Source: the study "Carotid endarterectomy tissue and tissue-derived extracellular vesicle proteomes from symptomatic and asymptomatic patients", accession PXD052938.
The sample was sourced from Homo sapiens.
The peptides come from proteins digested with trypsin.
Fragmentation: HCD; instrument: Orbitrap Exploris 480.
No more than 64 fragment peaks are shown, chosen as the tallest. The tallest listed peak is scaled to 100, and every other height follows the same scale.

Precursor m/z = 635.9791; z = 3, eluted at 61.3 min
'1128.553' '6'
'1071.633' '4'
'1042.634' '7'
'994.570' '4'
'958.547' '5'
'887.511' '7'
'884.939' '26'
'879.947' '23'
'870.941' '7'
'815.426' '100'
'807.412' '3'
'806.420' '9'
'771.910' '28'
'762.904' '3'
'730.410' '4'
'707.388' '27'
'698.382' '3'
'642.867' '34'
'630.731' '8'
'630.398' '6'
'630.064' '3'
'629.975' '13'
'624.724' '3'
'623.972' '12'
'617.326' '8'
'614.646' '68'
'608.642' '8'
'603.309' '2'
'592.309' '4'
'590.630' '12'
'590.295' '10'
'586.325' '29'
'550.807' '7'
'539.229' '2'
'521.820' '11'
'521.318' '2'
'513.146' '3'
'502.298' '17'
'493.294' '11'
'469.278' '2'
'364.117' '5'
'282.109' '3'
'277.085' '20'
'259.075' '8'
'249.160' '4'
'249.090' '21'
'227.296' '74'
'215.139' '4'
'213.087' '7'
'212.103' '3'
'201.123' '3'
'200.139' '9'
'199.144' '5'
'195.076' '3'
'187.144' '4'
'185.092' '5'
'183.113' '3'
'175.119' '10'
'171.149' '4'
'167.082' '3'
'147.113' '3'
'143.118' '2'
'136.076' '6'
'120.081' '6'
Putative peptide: M[Oxidation]ESEELADRVLDVVER
Estimated probability: 99%
Chemical formula: C78H132N22O31S
Calculated mass: 1904.9150 Da
Mass error: +0.3 ppm
Share of listed intensity explained: 63%
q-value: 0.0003
Species: Homo sapiens
Neutral mass: 1904.915 Da
Residues the ladder does not order: V13-E15
Matched peaks:
'1128.553' '6' [?]
'1071.633' '4' [?]
'1042.634' '7' [?]
'994.570' '4' [?]
'958.547' '5' [?]
'887.511' '7' [?]
'884.939' '26' [?]
'879.947' '23' [y15++]
'870.941' '7' [y15-H2O++]
'815.426' '100' [y14++]
'807.412' '3' [?]
'806.420' '9' [y14-H2O++]
'771.910' '28' [y13++]
'762.904' '3' [y13-H2O++]
'730.410' '4' [y6]
'707.388' '27' [y12++]
'698.382' '3' [y12-H2O++]
'642.867' '34' [y11++]
'630.731' '8' [?]
'630.398' '6' [?]
'630.064' '3' [?]
'629.975' '13' [p-H2O+++]
'624.724' '3' [?]
'623.972' '12' [?]
'617.326' '8' [y5]
'614.646' '68' [p-CH4SO+++]
'608.642' '8' [?]
'603.309' '2' [?]
'592.309' '4' [?]
'590.630' '12' [?]
'590.295' '10' [?]
'586.325' '29' [y10++]
'550.807' '7' [y9++]
'539.229' '2' [b9++]
'521.820' '11' [?]
'521.318' '2' [?]
'513.146' '3' [?]
'502.298' '17' [y4]
'493.294' '11' [y8++]
'469.278' '2' [?]
'364.117' '5' [b3]
'282.109' '3' [?]
'277.085' '20' [b2]
'259.075' '8' [b2-H2O]
'249.160' '4' [?]
'249.090' '21' [a2]
'227.296' '74' [?]
'215.139' '4' [?]
'213.087' '7' [b2-CH4SO]
'212.103' '3' [?]
'201.123' '3' [?]
'200.139' '9' [?]
'199.144' '5' [internal-VV]
'195.076' '3' [?]
'187.144' '4' [?]
'185.092' '5' [?]
'183.113' '3' [?]
'175.119' '10' [y1]
'171.149' '4' [internal-VV-CO]
'167.082' '3' [?]
'147.113' '3' [?]
'143.118' '2' [?]
'136.076' '6' [?]
'120.081' '6' [?]